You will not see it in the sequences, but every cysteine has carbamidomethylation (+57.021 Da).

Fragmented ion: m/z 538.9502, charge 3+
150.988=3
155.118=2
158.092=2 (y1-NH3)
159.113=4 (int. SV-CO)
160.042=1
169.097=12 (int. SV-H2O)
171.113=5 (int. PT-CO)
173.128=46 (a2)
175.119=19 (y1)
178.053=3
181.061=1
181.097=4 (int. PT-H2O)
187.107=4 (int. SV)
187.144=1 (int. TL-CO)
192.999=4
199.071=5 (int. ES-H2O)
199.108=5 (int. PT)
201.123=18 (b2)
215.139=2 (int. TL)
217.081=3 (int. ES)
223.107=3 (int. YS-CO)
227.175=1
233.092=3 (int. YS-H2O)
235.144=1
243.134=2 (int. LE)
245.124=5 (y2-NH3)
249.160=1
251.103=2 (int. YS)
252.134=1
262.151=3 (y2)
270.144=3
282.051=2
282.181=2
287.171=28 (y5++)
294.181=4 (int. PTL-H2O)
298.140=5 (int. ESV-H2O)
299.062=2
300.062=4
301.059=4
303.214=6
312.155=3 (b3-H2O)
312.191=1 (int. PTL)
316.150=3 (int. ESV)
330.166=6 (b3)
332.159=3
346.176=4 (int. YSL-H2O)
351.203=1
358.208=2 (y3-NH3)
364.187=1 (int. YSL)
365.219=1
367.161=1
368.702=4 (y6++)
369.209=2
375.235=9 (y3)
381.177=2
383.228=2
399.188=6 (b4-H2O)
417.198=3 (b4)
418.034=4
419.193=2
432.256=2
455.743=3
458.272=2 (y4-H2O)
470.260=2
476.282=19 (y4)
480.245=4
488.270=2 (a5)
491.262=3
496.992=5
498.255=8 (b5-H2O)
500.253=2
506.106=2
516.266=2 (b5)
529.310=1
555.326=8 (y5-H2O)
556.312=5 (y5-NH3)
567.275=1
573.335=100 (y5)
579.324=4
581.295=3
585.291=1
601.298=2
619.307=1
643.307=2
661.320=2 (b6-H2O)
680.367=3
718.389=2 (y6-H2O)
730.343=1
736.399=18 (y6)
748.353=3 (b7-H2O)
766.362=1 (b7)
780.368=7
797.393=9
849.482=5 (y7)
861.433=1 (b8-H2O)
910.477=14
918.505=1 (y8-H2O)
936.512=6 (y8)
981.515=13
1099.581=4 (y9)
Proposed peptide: SLESVYSLYPTLSR
Est. probability: 0.99
Modified residues: none
Elemental formula: C73H115N17O24
Intensity explained: 74%
Cleavages seen: 12 of 13
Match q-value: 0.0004
From protein: Serine-protein kinase ATM (ATM, Q13315)
Position in protein: 2162-2175
Precursor neutral mass: 1613.829 Da

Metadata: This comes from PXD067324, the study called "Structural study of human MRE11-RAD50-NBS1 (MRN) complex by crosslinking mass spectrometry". Sample origin: Homo sapiens. Sample conditions: material: purified recombinant MRN complex with ATM and DNA; strain: Expi293F (expression host); treatment: BS3 crosslinking with 80 bp dsDNA, ATP and ATM; extract: in-gel trypsin digest. Protease: trypsin. Spectra were acquired on Orbitrap Exploris 480. Where isotope peaks gave a fragment's charge, it was converted to its singly charged m/z.